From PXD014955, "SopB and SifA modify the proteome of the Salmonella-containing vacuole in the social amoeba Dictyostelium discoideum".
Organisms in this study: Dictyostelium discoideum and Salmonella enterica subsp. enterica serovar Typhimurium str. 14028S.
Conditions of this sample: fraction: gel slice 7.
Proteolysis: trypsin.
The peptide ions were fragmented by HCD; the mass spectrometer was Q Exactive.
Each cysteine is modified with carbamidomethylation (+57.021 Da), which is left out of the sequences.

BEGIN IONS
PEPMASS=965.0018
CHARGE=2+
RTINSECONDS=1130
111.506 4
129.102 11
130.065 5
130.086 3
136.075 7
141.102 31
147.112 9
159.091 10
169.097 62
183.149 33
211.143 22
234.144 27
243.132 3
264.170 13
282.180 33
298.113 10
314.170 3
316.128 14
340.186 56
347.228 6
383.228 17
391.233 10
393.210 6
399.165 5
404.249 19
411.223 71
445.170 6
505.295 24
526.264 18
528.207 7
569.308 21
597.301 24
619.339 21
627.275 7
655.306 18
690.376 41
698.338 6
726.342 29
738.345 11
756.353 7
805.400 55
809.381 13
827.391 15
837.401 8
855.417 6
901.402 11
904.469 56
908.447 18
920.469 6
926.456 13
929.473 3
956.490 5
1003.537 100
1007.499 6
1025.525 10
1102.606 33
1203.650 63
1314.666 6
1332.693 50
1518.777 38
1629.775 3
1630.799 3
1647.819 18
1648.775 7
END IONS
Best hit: APIEWETVVVDANTGISK
Posterior probability: 0.99
Alternative assignments: none
Modifications: none; Molecular formula: C86H137N21O29; Error: -0.0 ppm; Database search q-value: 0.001; From protein: Isocitrate dehydrogenase [NAD] regulatory subunit A, mitochondrial (idhA, Q55BI2); Order not shown by the fragments: none
Identified fragments:
y1-H2O 129.102
y1-NH3 130.086
a2 141.102
y1 147.112
imm(W) 159.091
b2 169.097
PI-CO internal 183.149
PI internal 211.143
y2 234.144
IE internal 243.132
b3-H2O 264.170
b3 282.180
VVD internal 314.170
EW internal 316.128
PIE internal 340.186
y3 347.228
a4 383.228
b4-H2O 393.210
y4 404.249
b4 411.223
EWE internal 445.170
y5 505.295
PIEW internal 526.264
a5 569.308
b5 597.301
y6 619.339
PIEWE internal 655.306
y7 690.376
b6 726.342
PIEWET internal 756.353
y8 805.400
b7-H2O 809.381
b7 827.391
y9 904.469
b8-H2O 908.447
y17-H2O²⁺ 920.469
b8 926.456
y17²⁺ 929.473
prec-NH3²⁺ 956.490
y10 1003.537
b9 1025.525
y11 1102.606
y12 1203.650
y13 1332.693
y14 1518.777
y15-NH3 1630.799
y15 1647.819